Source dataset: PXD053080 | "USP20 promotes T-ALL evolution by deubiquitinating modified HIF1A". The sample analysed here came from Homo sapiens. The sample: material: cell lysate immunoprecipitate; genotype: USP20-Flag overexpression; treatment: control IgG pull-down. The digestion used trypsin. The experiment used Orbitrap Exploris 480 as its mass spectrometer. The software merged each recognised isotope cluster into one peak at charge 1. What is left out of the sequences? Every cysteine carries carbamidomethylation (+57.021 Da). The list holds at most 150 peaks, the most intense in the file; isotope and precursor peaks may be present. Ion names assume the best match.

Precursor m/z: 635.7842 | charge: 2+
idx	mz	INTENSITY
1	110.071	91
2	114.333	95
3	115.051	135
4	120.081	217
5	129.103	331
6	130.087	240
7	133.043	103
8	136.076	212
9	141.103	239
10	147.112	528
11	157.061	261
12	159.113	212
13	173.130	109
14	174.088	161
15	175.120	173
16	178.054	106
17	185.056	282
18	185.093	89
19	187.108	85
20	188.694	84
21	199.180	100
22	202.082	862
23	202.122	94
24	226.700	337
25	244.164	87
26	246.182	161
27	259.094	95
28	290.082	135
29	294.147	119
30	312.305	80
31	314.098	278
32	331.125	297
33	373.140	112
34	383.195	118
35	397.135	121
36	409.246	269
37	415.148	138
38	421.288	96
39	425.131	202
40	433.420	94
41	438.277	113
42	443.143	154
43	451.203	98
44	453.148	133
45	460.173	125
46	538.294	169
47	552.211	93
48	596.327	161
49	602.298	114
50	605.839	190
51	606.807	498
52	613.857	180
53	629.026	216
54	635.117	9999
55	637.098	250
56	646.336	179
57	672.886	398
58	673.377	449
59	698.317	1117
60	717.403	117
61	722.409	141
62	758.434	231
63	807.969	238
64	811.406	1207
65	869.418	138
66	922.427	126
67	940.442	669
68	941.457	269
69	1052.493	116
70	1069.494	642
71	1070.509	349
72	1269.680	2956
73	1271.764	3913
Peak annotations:
147.11,y1 +K
246.18,y2 +V
409.25,y3 +Y
538.29,y4 +E
698.32,y5 +C
811.41,y6 +L
940.44,y7 +E
1069.49,y8 +E
202.08,b2 +SN
331.13,b3 +E
460.17,b4 +E
129.10,y1-H2O
130.09,y1-NH3
922.43,y7-H2O
185.06,b2-NH3
314.10,b3-NH3
443.14,b4-NH3
174.09,a2
453.15,internal CEY
552.21,internal CEYV
133.04,imm C(cam)
136.08,imm Y
Sequences that fit:
1. SNEELCEYVK (confident)
Mods: only the fixed ones | Share of listed intensity explained: 25% | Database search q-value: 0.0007 | Organism: Homo sapiens | Specificity: one end was not made by the enzyme | Residues whose order the peaks leave open: S1-N2